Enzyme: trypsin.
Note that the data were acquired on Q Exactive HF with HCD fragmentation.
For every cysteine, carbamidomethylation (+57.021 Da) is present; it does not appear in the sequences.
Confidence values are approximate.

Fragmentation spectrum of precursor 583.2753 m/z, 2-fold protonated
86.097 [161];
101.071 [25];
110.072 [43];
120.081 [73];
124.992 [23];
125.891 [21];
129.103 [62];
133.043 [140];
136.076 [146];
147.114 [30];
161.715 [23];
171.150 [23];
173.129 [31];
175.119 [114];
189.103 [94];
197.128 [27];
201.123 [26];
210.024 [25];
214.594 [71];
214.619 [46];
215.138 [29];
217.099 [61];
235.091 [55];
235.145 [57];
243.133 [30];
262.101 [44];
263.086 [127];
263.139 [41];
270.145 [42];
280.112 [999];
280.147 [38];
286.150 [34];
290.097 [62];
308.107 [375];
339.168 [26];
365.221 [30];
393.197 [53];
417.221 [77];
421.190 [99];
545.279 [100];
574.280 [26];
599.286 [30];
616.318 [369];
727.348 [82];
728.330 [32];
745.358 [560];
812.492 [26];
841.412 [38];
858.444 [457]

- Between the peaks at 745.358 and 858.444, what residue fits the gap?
  Gap of 113.086 observed, consistent with residue mass 113.084 for leucine or isoleucine (L/I).

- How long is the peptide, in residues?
  Residue count: 9.

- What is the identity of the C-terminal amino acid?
  Arginine, symbol R.

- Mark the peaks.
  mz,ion
280.112,a2
745.358,y6
858.444,y7
308.107,b2
616.318,y5
86.097,Imm-L/I
133.043,a1
175.119,y1
545.279,y4
421.190,b3
727.348,y6-18
417.221,y3
120.081,Imm-F
290.097,b2-18
393.197,a3
841.412,y7-17
286.150,y2-17
728.330,y6-17
243.133,internal IE
599.286,y5-17
215.138,internal IE-28
101.071,Imm-Q

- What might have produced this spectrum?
  CFIEAQNQR
Reliability: 0.99

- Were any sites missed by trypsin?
  No missed cleavages.

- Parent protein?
  Tumor necrosis factor alpha-induced protein 3 (Tnfaip3, Q60769, Mus musculus), residues 662 to 670; number of other genes with the same peptide: 1.

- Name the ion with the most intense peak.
  Assignment for m/z 280.112: a2, i.e. the first 2 residues (CF), charge 1+, minus CO.